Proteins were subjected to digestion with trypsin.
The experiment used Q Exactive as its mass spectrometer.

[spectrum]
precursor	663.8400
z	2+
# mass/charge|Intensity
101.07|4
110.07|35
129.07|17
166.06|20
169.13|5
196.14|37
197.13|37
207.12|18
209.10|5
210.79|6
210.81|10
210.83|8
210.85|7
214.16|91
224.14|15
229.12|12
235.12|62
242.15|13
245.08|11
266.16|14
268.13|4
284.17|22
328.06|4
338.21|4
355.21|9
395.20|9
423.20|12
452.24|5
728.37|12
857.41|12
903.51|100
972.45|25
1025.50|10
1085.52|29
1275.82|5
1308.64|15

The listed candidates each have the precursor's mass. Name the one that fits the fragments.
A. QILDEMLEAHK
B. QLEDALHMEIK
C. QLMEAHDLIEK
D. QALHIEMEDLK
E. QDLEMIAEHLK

Choice A, QILDEMLEAHK. Matched b and y ions stand at 7 for A, 2 for B, 2 for C, 0 for D and 0 for E.

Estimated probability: 99%
Peak annotations: 284.17 y2; 355.21 y3; 728.37 y6; 857.41 y7; 972.45 y8; 1085.52 y9; 242.15 b2; 266.16 y2-18; 224.14 b2-18; 338.21 b3-17; 452.24 b4-18; 1025.50 b9-18; 101.07 a1; 214.16 a2; 209.10 internal AH; 229.12 internal LD; 245.08 internal DE; 110.07 imm H